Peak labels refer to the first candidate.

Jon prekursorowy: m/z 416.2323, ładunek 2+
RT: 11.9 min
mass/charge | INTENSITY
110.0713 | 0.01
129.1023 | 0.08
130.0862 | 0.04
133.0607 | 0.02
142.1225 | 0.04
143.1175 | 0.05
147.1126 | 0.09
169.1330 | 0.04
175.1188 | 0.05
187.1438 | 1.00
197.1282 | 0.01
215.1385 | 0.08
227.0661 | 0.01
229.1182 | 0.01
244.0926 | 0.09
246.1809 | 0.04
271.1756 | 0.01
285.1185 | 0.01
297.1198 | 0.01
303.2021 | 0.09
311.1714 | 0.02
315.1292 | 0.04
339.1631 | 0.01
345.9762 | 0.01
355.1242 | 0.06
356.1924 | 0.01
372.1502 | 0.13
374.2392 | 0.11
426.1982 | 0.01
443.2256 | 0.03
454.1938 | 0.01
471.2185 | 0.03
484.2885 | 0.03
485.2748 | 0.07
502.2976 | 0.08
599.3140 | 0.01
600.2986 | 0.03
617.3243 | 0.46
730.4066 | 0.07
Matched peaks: 147.1126 is y1 +K; 246.1809 is y2 +V; 303.2021 is y3 +G; 374.2392 is y4 +A; 502.2976 is y5 +Q; 617.3243 is y6 +D; 730.4066 is y7 +L; 215.1385 is b2 +TL; 129.1023 is y1-H2O; 130.0862 is y1-NH3; 485.2748 is y5-NH3; 599.3140 is y6-H2O; 600.2986 is y6-NH3; 197.1282 is b2-H2O; 187.1438 is a2; 229.1182 is internal-LD; 244.0926 is internal-DQ; 315.1292 is internal-DQA; 356.1924 is internal-QAGV; 372.1502 is internal-DQAG
Sequence: TLDQAGVK
Confidence: 99%
Molecular formula: C35H62N10O13; Error: +0.3 ppm; Intensity explained: 84%; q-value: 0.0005

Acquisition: Digest: trypsin. Acquired on Q Exactive with HCD.